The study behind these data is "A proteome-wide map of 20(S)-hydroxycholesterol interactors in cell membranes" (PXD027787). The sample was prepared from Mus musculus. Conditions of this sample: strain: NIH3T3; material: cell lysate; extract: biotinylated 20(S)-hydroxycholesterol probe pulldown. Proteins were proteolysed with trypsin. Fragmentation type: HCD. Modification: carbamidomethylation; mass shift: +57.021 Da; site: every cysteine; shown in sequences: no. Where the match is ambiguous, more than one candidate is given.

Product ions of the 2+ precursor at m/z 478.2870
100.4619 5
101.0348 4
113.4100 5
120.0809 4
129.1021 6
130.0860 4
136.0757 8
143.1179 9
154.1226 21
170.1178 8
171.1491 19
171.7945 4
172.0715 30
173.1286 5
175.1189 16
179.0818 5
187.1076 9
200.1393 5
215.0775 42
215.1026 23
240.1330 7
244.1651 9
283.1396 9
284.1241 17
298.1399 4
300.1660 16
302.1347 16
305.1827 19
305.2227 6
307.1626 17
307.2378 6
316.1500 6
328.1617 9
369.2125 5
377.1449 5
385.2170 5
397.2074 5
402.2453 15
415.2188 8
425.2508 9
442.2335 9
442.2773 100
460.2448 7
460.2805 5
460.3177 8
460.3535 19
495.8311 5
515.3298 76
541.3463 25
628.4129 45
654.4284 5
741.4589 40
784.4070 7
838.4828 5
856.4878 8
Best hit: (+43.01)-GNLLINIR
Chance of being right: 0.45
Runners-up: (+43.01)-GNLILNLR (confidence 0.45)
Mass alone cannot separate the I and L versions.
Peak labels under the best match: 101.03 (b1); 175.12 (y1); 215.08 (b2); 300.17 (a3); 328.16 (b3); 385.22 (y3-NH3); 402.25 (y3); 515.33 (y4); 628.41 (y5)